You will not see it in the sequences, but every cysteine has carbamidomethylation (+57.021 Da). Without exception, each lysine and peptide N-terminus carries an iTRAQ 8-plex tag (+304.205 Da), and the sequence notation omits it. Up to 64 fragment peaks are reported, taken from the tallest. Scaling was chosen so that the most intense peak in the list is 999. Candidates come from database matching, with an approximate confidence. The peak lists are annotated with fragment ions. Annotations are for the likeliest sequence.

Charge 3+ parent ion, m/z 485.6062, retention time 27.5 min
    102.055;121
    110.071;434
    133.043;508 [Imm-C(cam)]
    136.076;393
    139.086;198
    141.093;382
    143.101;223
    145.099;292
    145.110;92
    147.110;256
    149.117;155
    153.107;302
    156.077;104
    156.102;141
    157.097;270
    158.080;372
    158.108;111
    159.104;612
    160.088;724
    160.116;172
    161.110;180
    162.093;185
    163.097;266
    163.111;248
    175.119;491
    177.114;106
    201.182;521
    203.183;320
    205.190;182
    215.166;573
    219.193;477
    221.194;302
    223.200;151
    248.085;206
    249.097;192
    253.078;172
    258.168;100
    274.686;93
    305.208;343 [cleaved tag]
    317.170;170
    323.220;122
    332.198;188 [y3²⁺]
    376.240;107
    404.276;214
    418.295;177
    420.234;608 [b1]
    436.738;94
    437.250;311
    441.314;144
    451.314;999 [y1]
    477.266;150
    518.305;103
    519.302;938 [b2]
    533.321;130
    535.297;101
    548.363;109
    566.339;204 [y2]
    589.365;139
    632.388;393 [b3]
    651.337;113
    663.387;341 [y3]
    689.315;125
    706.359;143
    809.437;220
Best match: DVICPDK
Estimated confidence: very strong
Alternatives: none found
Intensity explained: 26% | Cleavages seen: 6 of 6 | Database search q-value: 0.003 | Order not shown by the fragments: none

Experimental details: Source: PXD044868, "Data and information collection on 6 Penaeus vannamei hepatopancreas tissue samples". This one is from Penaeus vannamei. Digestion was done with trypsin. Instrument for these spectra: Q Exactive HF.